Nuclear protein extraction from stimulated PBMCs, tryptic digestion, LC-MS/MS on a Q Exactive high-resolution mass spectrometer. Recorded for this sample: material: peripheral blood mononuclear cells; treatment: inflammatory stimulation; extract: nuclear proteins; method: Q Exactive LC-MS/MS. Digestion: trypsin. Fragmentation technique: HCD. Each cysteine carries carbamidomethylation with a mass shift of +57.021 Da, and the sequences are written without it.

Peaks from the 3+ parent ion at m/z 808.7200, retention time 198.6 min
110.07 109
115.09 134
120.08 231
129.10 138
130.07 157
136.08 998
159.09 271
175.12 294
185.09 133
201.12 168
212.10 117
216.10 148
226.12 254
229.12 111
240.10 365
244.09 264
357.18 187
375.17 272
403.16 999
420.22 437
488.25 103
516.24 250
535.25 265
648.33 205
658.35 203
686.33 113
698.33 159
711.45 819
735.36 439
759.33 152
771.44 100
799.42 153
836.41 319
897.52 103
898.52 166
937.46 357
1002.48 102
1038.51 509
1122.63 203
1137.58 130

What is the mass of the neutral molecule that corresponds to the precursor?
First m/z − 1.00728, then × 3: 2423.138 Da.

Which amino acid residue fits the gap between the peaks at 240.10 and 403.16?
Spacing 163.06 -> tyrosine (Y), residue mass 163.06.

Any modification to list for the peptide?
Yes - cyclisation to pyroglutamate on the N-terminus.

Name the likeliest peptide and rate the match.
{"[-17.0265]-QQYLQDLATNEVTTTSLDSASR": "confident"}

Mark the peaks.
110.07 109 ?
115.09 134 ?
120.08 231 ?
129.10 138 ?
130.07 157 ?
136.08 998 imm(Y)
159.09 271 ?
175.12 294 y1
185.09 133 ?
201.12 168 internal VT
212.10 117 a2
216.10 148 internal TN
226.12 254 ?
229.12 111 internal DL
240.10 365 b2
244.09 264 internal QD
357.18 187 internal LQD
375.17 272 a3
403.16 999 b3
420.22 437 y4
488.25 103 a4
516.24 250 b4
535.25 265 y5
648.33 205 y6
658.35 203 ?
686.33 113 ?
698.33 159 ?
711.45 819 ?
735.36 439 y7
759.33 152 b6
771.44 100 ?
799.42 153 ?
836.41 319 y8
897.52 103 ?
898.52 166 ?
937.46 357 y9
1002.48 102 ?
1038.51 509 y10
1122.63 203 ?
1137.58 130 y11

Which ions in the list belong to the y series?
y1, y4, y5, y6, y7, y8, y9, y10 and y11.